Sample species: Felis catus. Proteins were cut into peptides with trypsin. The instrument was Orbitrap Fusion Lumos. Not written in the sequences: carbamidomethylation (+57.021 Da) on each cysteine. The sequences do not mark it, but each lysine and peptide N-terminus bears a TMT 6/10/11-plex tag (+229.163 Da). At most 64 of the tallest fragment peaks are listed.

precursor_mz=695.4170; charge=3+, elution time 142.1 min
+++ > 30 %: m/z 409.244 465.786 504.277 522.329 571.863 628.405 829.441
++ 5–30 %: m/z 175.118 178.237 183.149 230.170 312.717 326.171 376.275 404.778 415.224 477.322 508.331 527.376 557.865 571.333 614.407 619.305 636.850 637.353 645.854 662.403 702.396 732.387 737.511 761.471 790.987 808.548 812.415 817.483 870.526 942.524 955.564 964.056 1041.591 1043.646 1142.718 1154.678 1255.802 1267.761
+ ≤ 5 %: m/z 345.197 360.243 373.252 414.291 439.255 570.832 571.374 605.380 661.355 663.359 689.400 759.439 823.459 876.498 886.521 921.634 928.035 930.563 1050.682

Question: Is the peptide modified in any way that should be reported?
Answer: No.

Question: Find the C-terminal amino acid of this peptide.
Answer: R, that is, arginine.

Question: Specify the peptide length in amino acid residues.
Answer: Its length is 14 residues.

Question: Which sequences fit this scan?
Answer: DKDILVLPLDLTDR
Reliability: 0.99
Not ruled out: -

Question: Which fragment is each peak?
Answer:
* 175.118 = y1
* 504.277 = y4
* 619.305 = y5
* 732.387 = y6
* 829.441 = y7
* 415.224 = y7^2
* 942.524 = y8
* 1041.591 = y9
* 1154.678 = y10
* 1267.761 = y11
* 870.526 = y13^2
* 345.197 = b1
* 817.483 = b3
* 409.244 = b3^2
* 930.563 = b4
* 465.786 = b4^2
* 1043.646 = b5
* 522.329 = b5^2
* 1142.718 = b6
* 571.863 = b6^2
* 1255.802 = b7
* 628.405 = b7^2
* 790.987 = b10^2
* 955.564 = b13^2
* 812.415 = y7-NH3
* 326.171 = int. PLD
* 439.255 = int. LPLD
* 230.170 = intact tag

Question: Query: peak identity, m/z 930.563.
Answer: The identity of the m/z 930.563 peak is b4: the first 4 residues (DKDI), charge 1+.

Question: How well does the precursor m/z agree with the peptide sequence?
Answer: The deviation from the calculated m/z of 695.4171 is -0.1 ppm.

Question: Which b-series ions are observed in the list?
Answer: b1, b3, b4, b5, b6, b7, b10 and b13.

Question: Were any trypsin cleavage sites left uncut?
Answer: missed=1; after K2.